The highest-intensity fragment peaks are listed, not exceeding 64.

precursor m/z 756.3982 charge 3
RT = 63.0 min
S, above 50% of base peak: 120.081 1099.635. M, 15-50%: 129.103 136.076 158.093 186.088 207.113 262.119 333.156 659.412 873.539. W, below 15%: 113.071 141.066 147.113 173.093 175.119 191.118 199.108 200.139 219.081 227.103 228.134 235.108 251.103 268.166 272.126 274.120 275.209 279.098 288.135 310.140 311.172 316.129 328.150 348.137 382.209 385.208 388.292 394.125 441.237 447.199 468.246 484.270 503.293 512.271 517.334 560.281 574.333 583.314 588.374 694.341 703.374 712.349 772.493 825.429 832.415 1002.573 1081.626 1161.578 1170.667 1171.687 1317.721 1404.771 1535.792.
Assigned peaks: Imm-F at 120.081, y1-18 at 129.103, y1 at 147.113, a2 at 158.093, TA internal at 173.093, b2 at 186.088, PE-28 internal at 199.108, NI-28 internal at 200.139, SF-28 internal at 207.113, MS internal at 219.081, PE internal at 227.103, NI internal at 228.134, SF internal at 235.108, FN internal at 262.119, AAE internal at 272.126, y2 at 275.209, PET-18 internal at 310.140, b3-17 at 316.129, PET internal at 328.150, b3 at 333.156, IAAE internal at 385.208, y3 at 388.292, PETI internal at 441.237, b4 at 447.199, PETIA internal at 512.271, y4 at 517.334, b5 at 560.281, y5 at 588.374, y6 at 659.412, y7 at 772.493, y8 at 873.539, y9 at 1002.573, y10-18 at 1081.626, y10 at 1099.635, y11 at 1170.667, y13 at 1404.771
Possible identities:
  NAFNITAMSFAPETIAAEIKK - 0.99
Molecular formula: C102H163N25O31S; Calculated mass: 2266.1668 Da; Error: +2.7 ppm; Explained intensity: 71%; Protein match: Threonine dehydrogenase (kbl, S6A928); Protein positions: 239-259; Measured neutral mass: 2266.173 Da; Order not shown by the fragments: N1-A2, T6-M8, S9-F10
Apparently also in the isolation window: YDDYLYFKDTLEEAGALSR, charge 3, m/z 757.03; its peaks: y1 at 175.119, b2 at 279.098, b3 at 394.125, y5 at 503.293, y6 at 574.333, y7 at 703.374, y8 at 832.415, y11 at 1161.578

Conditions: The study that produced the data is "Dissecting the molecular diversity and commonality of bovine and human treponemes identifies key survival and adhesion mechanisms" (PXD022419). Conditions of this sample: organism: Treponema pedis; material: cell pellet. The peptides come from proteins digested with trypsin. Instrument | Q Exactive.